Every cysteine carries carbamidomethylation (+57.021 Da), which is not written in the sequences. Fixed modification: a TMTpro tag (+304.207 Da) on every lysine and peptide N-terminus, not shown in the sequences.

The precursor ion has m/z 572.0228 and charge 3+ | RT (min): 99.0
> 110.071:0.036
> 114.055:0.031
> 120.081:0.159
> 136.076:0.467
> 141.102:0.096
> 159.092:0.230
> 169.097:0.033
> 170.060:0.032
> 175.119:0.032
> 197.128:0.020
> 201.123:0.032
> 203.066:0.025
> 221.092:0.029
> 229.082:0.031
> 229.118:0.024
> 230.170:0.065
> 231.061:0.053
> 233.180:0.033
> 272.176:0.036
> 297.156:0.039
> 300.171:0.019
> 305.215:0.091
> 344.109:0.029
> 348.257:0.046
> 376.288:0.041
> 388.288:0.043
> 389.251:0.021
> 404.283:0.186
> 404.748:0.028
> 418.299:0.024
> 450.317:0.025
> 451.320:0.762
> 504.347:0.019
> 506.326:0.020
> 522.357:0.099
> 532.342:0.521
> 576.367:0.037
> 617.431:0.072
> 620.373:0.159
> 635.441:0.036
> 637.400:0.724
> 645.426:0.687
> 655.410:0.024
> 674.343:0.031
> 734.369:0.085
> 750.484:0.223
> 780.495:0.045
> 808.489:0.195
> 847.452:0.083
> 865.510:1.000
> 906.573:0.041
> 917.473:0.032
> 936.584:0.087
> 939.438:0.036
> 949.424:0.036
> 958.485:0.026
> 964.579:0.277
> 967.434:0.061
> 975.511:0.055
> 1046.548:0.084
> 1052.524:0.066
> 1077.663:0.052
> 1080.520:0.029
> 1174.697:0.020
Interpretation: VQLYGVLWK, probability 99%
Modifications: only the fixed ones | Elemental formula: C71[13C]14H134N14[15N]4O18 | Mass error: -0.5 ppm | Share of listed intensity explained: 77% | Bonds covered: 8 of 8 | Organism: Rattus norvegicus | Precursor neutral mass: 1713.047 Da
Ions assigned: imm. Y = 136.076, imm. W = 159.092, internal YG = 221.092, internal LW-CO = 272.176, internal LW = 300.171, whole tag = 305.215, a1 = 376.288, b1 = 404.283, y1 = 451.320, a2 = 504.347, b2 = 532.342, a3 = 617.431, y2-NH3 = 620.373, y2 = 637.400, b3 = 645.426, y3 = 750.484, a4 = 780.495, b4 = 808.489, b5 = 865.510, y5 = 906.573, a6 = 936.584, b6 = 964.579, b7 = 1077.663

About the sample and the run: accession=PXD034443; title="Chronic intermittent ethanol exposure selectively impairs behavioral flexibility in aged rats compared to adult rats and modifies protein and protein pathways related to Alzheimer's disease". Species: Rattus norvegicus. Sample details: material: hippocampus; time: young adult (8 weeks old at start); tmt mix: ethanol gavage and water gavage rats; fraction: 1. The proteins underwent trypsin digestion. The spectra were recorded on Q Exactive HF.